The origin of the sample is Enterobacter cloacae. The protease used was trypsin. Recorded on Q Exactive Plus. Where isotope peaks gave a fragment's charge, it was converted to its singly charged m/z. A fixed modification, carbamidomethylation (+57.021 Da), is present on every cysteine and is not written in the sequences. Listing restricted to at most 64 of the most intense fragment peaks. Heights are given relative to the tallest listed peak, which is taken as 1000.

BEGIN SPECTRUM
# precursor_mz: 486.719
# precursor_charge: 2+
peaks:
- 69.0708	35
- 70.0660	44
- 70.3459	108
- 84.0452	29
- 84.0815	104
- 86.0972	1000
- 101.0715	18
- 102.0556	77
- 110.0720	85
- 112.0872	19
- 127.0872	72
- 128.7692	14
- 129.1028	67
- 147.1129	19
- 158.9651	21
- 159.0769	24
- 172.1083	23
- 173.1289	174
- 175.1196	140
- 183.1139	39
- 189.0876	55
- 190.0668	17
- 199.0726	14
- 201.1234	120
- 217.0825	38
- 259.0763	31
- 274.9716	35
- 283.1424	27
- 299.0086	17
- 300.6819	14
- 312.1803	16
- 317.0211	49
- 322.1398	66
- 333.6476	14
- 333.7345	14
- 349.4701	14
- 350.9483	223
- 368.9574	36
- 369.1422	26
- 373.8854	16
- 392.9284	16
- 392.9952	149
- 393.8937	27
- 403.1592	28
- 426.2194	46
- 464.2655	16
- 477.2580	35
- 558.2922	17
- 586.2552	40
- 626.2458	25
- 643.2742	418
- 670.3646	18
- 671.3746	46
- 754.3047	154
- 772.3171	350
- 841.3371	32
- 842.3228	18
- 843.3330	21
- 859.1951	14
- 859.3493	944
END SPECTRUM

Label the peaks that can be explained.
175.1196 -> y1 +R, 312.1803 -> y2 +H, 426.2194 -> y3 +N, 586.2552 -> y4 +C, 643.2742 -> y5 +G, 322.1398 -> y5++, 772.3171 -> y6 +E, 859.3493 -> y7 +S, 201.1234 -> b2 +IS, 626.2458 -> y5-NH3, 754.3047 -> y6-H2O, 841.3371 -> y7-H2O, 842.3228 -> y7-NH3, 183.1139 -> b2-H2O, 173.1289 -> a2, 189.0876 -> internal SE-CO, 199.0726 -> internal SE-H2O, 217.0825 -> internal SE, 84.0452 -> imm E-H2O, 86.0972 -> imm L/I, 102.0556 -> imm E, 110.0720 -> imm H, 112.0872 -> imm R-NH3

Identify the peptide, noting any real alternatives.
ISEGCNHR
P(correct): 99%

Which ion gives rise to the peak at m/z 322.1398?
m/z 322.1398: y5++, the last 5 residues (GCNHR), charge 2+.